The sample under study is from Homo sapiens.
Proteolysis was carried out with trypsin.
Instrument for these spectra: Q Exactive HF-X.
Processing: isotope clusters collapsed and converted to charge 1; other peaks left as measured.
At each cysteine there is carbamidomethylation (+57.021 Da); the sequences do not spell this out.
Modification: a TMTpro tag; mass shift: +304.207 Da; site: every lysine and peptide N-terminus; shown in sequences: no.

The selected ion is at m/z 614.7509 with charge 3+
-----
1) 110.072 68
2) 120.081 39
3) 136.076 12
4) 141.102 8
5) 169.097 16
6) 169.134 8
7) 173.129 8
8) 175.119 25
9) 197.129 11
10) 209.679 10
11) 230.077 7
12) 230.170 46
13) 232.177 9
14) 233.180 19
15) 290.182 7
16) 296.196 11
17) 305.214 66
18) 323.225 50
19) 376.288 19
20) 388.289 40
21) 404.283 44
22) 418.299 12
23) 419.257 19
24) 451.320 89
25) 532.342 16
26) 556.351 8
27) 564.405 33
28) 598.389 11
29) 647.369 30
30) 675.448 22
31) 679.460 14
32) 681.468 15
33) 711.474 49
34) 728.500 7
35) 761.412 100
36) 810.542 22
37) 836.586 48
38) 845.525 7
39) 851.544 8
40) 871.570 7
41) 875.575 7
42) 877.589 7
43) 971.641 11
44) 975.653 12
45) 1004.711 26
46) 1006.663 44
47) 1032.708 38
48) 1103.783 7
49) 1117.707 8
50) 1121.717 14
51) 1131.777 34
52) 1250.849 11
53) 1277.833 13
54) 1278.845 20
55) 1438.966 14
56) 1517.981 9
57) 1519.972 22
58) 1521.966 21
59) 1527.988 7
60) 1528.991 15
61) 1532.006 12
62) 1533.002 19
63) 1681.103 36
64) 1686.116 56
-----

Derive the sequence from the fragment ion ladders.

Since the precursor at m/z 614.7509 has charge 3+, its neutral mass is 1841.231 Da.

y ladder (C-terminus first), start = water + proton (19.018):
y1 451.320: +432.302 = K(+304.21)
y2 564.405: +113.085 = L/I
y3 711.474: +147.069 = F
y4 810.542: +99.068 = V
y6 1006.663: +196.121 = a gap that may be P + V (this step gives no order)
y7 1438.966: +432.303 = K(+304.21)
What remains between the final y ion and the whole peptide (MH+)? 403.27 = V with the terminal +304.21

b series (read from the N-terminus; start 1.007, a proton):
b1 404.283: +403.276 = V with the terminal +304.21
b2 836.586: +432.303 = K(+304.21)
b4 1032.708: +196.122 = a gap that may be P + V (this step gives no order)
b5 1131.777: +99.069 = V
b6 1278.845: +147.068 = F
Whole peptide (MH+, less water) minus the last b ion: 545.38 = a gap that may be K(+304.21) + L/I (this step gives no order)

Partial sequence: VK[196.122 Da]VFLK. Each L may be isoleucine.

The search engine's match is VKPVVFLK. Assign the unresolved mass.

- PV: calculated 196.121, observed 196.122
The whole peptide comes to 1841.232 Da, against 1841.231 measured.

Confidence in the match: 99%
Fragment assignments:
immonium F 120.081
internal PVV 296.196
whole tag 305.214
a1 376.288
b1 404.283
y1 451.320
internal PVVFL 556.351
y2 564.405
y3 711.474
internal KPVV 728.500
y4 810.542
b2 836.586
a4 1004.711
y6 1006.663
b4 1032.708
a5 1103.783
b5 1131.777
a6 1250.849
b6 1278.845
y7 1438.966